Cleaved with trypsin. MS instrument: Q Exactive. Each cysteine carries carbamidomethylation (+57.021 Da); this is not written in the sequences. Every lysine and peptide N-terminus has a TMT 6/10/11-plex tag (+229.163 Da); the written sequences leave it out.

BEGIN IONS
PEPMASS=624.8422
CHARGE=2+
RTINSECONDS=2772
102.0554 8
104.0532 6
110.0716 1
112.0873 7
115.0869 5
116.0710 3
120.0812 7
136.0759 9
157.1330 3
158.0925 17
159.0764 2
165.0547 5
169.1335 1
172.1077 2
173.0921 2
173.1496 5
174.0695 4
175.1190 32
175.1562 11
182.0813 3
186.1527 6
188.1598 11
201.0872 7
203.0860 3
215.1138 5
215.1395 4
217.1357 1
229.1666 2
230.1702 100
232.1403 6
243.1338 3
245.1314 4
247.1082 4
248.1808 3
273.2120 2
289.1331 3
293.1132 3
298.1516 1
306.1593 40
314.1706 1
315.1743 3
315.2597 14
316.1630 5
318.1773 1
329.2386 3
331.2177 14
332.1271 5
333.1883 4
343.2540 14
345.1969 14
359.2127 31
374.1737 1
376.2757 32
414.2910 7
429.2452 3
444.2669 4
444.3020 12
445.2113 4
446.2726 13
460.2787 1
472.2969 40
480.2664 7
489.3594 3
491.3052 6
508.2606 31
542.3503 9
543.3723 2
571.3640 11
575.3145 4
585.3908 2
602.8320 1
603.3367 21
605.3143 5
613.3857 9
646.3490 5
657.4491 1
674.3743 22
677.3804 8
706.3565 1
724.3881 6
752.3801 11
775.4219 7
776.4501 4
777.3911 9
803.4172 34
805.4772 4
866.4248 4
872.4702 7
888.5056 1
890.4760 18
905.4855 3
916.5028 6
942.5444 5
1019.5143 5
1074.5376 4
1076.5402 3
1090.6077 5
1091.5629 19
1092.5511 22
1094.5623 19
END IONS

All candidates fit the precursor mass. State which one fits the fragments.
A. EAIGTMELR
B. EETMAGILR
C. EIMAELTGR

C (EIMAELTGR). Totals of matched b and y ions: 4 for A, 3 for B and 14 for C.

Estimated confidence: 0.99
Labelled peaks: 102.0554 is imm(E); 104.0532 is imm(M); 112.0873 is imm(R-NH3); 158.0925 is y1-NH3; 175.1190 is y1; 215.1138 is y2-NH3; 230.1702 is whole tag; 232.1403 is y2; 314.1706 is int. AEL; 315.1743 is y3-H2O; 316.1630 is y3-NH3; 331.2177 is a1; 332.1271 is int. MAE; 333.1883 is y3; 359.2127 is b1; 429.2452 is y4-NH3; 444.3020 is a2; 445.2113 is int. IMAE; 446.2726 is y4; 472.2969 is b2; 575.3145 is y5; 603.3367 is b3; 646.3490 is y6; 674.3743 is b4; 775.4219 is a5; 777.3911 is y7; 803.4172 is b5; 872.4702 is y8-H2O; 888.5056 is a6; 890.4760 is y8; 916.5028 is b6